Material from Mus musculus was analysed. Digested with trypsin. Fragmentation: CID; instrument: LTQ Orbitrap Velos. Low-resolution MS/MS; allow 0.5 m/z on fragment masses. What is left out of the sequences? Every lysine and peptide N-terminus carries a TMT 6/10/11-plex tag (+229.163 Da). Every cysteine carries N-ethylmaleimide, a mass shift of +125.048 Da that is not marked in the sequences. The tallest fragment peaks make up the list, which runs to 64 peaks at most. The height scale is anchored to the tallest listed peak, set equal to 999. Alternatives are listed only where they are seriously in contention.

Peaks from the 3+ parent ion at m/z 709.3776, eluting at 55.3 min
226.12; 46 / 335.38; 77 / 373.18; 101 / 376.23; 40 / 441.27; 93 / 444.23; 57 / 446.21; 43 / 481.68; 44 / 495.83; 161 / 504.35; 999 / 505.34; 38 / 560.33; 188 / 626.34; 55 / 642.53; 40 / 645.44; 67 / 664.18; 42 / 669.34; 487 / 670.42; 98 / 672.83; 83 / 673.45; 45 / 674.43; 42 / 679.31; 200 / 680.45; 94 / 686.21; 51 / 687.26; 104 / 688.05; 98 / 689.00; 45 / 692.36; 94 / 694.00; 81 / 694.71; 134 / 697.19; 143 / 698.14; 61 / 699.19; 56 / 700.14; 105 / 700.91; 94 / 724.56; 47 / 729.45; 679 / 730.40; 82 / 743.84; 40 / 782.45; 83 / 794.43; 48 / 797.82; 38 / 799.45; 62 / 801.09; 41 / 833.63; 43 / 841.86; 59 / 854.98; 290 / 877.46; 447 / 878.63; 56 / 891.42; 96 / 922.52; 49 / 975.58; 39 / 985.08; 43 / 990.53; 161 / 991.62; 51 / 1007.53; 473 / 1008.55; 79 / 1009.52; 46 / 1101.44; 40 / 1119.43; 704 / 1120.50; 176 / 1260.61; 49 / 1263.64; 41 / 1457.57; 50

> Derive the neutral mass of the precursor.
Applying (m/z − 1.00728) × 3 yields 2125.111 Da.

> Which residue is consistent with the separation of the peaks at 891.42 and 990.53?
The two peaks differ by 99.11; this matches valine (V), residue mass 99.07.

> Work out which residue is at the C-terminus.
Arginine [R].

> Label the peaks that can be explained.
335.38 is y(6)++, 373.18 is y(3), 444.23 is y(4), 504.35 is y(9)++ or a(3), 669.34 is y(6), 670.42 is y(6) isotope, 672.83 is b(10)++, 679.31 is b(4), 680.45 is b(4) isotope, 724.56 is y(13)++, 729.45 is b(11)++, 782.45 is y(7), 797.82 is y(14)++, 877.46 is b(14)++, 891.42 is b(6), 990.53 is b(7), 991.62 is b(7) isotope, 1007.53 is y(9), 1008.55 is y(9) isotope, 1101.44 is b(8)-H2O, 1119.43 is b(8), 1120.50 is b(8) isotope, 1457.57 is b(11)

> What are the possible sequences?
1. SQSFPDVEPQLPQAPTR | confident, 99%

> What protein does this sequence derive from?
Tensin-1 (Tns1, E9Q0S6), residues 790 to 806.

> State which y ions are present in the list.
y3, y4, y6, y7, y9, y13 and y14.

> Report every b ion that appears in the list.
b4, b6, b7, b8, b10, b11 and b14.

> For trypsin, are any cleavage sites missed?
It has none.